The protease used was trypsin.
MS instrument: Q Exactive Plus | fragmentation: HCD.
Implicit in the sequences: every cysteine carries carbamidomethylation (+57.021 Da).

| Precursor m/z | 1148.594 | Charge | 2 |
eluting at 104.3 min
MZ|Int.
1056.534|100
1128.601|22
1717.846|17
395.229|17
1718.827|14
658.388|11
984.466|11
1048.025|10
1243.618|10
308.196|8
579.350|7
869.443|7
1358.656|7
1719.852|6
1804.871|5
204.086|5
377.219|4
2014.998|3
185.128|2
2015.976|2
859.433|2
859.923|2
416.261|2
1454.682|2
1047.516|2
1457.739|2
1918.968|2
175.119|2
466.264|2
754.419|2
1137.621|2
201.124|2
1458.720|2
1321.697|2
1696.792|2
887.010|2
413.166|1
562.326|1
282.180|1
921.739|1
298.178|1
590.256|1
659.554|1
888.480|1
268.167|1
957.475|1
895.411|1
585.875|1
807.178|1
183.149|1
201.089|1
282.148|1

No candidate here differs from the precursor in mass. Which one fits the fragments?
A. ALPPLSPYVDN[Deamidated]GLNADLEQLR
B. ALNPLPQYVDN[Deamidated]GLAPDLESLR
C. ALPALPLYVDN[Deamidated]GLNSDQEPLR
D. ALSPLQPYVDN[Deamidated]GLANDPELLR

Option A, ALPPLSPYVDN[Deamidated]GLNADLEQLR.

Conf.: confident, 99%
Peak annotations:
- y19(2+), 1056.534
- y10, 1128.601
- y15, 1717.846
- internal PPLS, 395.229
- y5, 658.388
- y19-NH3(2+), 1048.025
- y11, 1243.618
- internal LPP, 308.196
- b6, 579.350
- y12, 1358.656
- y16, 1804.871
- y18, 2014.998
- b2, 185.128
- y15(2+), 859.433
- y3, 416.261
- y1, 175.119
- internal LS, 201.124
- b3, 282.180
- internal PLS, 298.178